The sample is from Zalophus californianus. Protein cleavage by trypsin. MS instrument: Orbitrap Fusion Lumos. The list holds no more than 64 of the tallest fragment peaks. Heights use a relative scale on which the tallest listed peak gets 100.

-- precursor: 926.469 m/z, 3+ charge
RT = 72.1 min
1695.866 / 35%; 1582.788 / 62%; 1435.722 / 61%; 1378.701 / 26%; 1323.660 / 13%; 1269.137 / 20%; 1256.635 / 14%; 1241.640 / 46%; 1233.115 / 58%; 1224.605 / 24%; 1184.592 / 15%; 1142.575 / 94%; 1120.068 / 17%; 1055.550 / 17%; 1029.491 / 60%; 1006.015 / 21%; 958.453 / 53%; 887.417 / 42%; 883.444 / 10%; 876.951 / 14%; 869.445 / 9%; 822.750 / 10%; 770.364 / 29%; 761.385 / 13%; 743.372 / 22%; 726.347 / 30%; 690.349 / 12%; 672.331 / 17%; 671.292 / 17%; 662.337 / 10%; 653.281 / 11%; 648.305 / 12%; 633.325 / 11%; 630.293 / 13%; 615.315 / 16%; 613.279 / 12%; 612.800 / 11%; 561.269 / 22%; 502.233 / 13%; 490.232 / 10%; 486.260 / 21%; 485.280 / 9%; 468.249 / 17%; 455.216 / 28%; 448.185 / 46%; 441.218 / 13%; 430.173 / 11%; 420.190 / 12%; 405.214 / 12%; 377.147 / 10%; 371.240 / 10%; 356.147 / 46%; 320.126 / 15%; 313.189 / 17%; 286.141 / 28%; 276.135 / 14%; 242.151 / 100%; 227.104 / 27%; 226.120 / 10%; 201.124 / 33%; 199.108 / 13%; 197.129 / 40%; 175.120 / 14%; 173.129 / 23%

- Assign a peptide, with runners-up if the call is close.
  AAVAPEEVSEVIFGHVLAAGC(cam)GQNPVR - strong

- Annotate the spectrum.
  175.120,y1
197.129,PV internal
199.108,PE-CO internal
227.104,PE internal
242.151,b3
313.189,b4
356.147,PEE internal
371.240,y3
455.216,PEEV internal
485.280,y4
671.292,PEEVSE internal
887.417,y8
958.453,y9
1006.015,y19++
1029.491,y10
1055.550,y20++
1120.068,y21++
1142.575,y11
1184.592,y22++
1224.605,y12-NH3
1233.115,y23++
1241.640,y12
1378.701,y13
1435.722,y14
1582.788,y15
1695.866,y16

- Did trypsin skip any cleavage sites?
  Count: 0.

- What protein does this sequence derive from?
  Acetyl-CoA acetyltransferase, cytosolic (ACAT2, A0A6J2DUA2), residues 45 to 71.

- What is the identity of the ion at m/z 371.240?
  The peak at m/z 371.240 is y3: the last 3 residues (PVR), charge 1+.

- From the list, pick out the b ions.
  b3 and b4.